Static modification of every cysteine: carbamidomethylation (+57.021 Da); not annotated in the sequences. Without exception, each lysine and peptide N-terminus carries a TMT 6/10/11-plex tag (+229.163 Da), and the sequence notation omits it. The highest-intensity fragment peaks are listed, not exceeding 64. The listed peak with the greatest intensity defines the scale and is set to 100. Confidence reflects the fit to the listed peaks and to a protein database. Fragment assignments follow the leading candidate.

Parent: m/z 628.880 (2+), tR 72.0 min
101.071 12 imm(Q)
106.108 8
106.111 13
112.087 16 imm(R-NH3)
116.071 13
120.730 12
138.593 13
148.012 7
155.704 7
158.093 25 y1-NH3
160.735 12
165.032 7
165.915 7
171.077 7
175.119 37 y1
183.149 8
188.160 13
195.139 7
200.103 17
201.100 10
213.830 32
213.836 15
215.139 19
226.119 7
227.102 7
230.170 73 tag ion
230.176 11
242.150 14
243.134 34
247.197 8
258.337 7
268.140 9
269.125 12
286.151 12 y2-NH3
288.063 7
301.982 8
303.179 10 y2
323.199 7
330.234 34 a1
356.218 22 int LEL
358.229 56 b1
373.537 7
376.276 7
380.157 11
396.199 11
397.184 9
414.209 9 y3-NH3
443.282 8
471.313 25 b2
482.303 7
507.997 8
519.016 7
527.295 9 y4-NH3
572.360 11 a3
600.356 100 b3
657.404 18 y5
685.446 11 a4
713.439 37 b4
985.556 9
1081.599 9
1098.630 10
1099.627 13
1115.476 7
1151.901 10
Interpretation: QLELLQQR, 0.98
Monoisotopic mass: 1255.7451 Da | Cleavages seen: 6 of 7 | From protein: ATP-dependent RNA helicase DHX15 homolog (Dhx15, Q7K3M5) | Residues: 712-719 | Residues the ladder does not order: L5-Q6

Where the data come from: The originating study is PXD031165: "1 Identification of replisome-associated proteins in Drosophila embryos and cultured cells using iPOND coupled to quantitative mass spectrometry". Sample organism: Drosophila melanogaster. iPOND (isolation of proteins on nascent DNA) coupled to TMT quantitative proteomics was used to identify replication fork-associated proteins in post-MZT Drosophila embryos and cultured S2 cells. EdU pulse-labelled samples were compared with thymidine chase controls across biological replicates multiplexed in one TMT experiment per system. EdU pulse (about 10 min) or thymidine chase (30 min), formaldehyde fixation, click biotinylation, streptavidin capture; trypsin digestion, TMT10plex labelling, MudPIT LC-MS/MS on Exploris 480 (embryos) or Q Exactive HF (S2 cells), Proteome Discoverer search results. Conditions of this sample: material: whole embryos; time: 3-5 h after egg laying (post-MZT); extract: iPOND streptavidin pull-down of EdU-labelled nascent chromatin; multiplexed conditions: EdU pulse and thymidine chase replicates. The protease used was trypsin. Peptide fragmentation: HCD.